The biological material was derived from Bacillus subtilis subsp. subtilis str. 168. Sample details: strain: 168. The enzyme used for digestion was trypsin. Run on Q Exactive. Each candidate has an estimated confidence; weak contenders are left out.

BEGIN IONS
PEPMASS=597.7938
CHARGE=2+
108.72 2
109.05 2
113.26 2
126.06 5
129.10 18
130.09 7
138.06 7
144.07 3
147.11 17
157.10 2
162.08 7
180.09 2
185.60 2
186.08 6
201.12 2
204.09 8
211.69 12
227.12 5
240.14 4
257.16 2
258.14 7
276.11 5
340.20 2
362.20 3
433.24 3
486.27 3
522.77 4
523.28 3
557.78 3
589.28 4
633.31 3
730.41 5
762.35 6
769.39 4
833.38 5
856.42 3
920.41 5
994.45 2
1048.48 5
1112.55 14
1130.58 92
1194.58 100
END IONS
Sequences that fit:
* SRLEM[Oxidation]EASQK [99%]
Modifications: oxidation on M5
Molecular formula: C47H83N15O19S
Calculated monoisotopic mass: 1193.5710 Da
Mass error: +1.7 ppm
Bond coverage: 6 of 9
From protein: Protein GrpE (grpE, P15874)
Taxon: Bacillus subtilis
Neutral mass: 1193.573 Da
Order not shown by the fragments: S1-E4
Fragment annotation: 1194.58 [parent+], 129.10 [y1-H2O+], 147.11 [y1+], 258.14 [y2-NH3+], 130.09 [y1-NH3+], 762.35 [b6+], 920.41 [b8+], 833.38 [b7+], 1048.48 [b9+], 227.12 [b2-NH3+], 769.39 [b7-CH4SO+], 589.28 [parent-NH3++], 433.24 [y4+], 362.20 [y3+], 633.31 [b5+], 486.27 [b4+], 856.42 [b8-CH4SO+], 257.16 [y2-H2O+], 340.20 [b3-NH3+]